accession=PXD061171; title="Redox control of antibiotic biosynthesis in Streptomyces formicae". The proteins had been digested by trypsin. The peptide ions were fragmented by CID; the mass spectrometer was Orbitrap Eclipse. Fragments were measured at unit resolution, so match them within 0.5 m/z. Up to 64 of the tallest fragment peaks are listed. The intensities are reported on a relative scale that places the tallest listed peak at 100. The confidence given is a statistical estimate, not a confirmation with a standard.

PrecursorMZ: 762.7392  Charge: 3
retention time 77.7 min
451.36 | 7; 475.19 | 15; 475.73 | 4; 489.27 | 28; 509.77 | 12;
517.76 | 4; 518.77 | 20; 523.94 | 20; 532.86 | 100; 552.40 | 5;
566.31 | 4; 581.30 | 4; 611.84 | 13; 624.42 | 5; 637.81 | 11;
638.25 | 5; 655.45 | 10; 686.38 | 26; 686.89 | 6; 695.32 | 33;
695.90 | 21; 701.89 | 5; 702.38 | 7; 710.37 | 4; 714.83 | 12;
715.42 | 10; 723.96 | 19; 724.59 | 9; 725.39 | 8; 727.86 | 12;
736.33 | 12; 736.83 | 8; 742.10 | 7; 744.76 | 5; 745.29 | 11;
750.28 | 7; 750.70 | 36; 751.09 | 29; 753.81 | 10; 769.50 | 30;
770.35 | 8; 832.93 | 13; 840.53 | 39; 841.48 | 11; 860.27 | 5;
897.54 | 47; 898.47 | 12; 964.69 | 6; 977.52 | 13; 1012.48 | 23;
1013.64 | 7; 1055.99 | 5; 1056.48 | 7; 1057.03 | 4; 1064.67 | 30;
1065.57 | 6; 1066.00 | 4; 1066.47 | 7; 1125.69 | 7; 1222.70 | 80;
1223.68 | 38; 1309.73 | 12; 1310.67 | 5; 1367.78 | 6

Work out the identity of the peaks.
489.27 [b6++]; 532.86 [b7++]; 581.30 [b8++]; 611.84 [y12++]; 624.42 [b3]; 637.81 [b9++ or y18+++]; 655.45 [y13++ or y6-NH3]; 686.38 [b10-H2O++]; 695.32 [b10++]; 714.83 [b11-H2O++ or y14-H2O++]; 723.96 [y14++ or b11++]; 769.50 [y7]; 770.35 [y7 isotope]; 840.53 [y8]; 841.48 [y8 isotope]; 897.54 [y9]; 898.47 [y9 isotope]; 964.69 [b16++]; 977.52 [b6]; 1012.48 [y10]; 1013.64 [y10 isotope]; 1064.67 [b7]; 1065.57 [b7 isotope]; 1125.69 [y11]; 1222.70 [y12]; 1223.68 [y12 isotope]; 1309.73 [y13]; 1310.67 [y13 isotope]

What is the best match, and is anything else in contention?
(+304.21)-ATFTDHSPIDGAPLAEIAR [0.99]

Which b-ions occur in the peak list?
b3, b6, b7, b8, b10 and b16.

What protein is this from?
5-carboxymethyl-2-hydroxymuconate semialdehyde dehydrogenase (KY5_2590c, A0A291Q7U1), residues 41 to 59.